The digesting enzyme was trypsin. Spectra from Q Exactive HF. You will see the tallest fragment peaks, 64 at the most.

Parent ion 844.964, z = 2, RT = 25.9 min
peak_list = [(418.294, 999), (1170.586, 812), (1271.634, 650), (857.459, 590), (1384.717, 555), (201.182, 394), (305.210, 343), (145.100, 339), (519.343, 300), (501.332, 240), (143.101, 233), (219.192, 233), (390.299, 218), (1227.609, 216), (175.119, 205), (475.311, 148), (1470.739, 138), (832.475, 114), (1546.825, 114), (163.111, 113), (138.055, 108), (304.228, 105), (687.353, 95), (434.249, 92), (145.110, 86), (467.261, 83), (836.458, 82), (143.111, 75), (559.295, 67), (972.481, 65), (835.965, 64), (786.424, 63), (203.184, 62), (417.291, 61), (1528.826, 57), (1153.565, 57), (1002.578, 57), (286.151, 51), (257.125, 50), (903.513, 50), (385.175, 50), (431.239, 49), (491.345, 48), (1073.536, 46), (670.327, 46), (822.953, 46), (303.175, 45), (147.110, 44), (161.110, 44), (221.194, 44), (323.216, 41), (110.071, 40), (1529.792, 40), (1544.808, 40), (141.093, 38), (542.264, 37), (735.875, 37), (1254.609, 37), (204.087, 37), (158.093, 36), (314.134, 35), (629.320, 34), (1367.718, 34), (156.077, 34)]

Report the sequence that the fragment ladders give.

From precursor m/z 844.964 and charge 2+, the neutral mass comes to 1687.913 Da.

The y series is read from the C-terminus and starts from water plus a proton (19.018):
y1 175.119: +156.101 = R
y2 303.175: +128.056 = Q
y3 431.239: +128.064 = Q
y4 559.295: +128.056 = Q
y5 687.353: +128.058 = Q
y6 786.424: +99.071 = V
y7 857.459: +71.035 = A
y8 972.481: +115.022 = D
y9 1073.536: +101.055 = T
y10 1170.586: +97.050 = P
y11 1271.634: +101.048 = T
The last y ion falls 417.29 short of MH+, which corresponds to L/I with the terminal +304.21

With a proton (1.007) as the starting point, the b ladder from the N-terminus reads:
b1 418.294: +417.287 = L/I with the terminal +304.21
b2 519.343: +101.049 = T
b 832.475: +313.132 = a gap that this step does not resolve
b 903.513: +71.038 = A
b 1002.578: +99.065 = V

We match the spectrum to (+304.21)-ITPTDAVQQQQR, calculated mass 1687.916 Da. These steps cannot tell L from I.

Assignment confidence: 99%
Peak annotations: 158.09 y1-NH3; 175.12 y1; 257.13 internal QQ; 286.15 y2-NH3; 303.18 y2; 305.21 whole tag; 314.13 internal PTD; 390.30 a1; 418.29 b1; 431.24 y3; 491.35 a2; 501.33 b2-H2O; 519.34 b2; 542.26 y4-NH3; 559.30 y4; 670.33 y5-NH3; 687.35 y5; 786.42 y6; 832.48 b5; 835.97 p-H2O^2; 836.46 p-NH3^2; 857.46 y7; 903.51 b6; 972.48 y8; 1002.58 b7; 1073.54 y9; 1153.57 y10-NH3; 1170.59 y10; 1254.61 y11-NH3; 1271.63 y11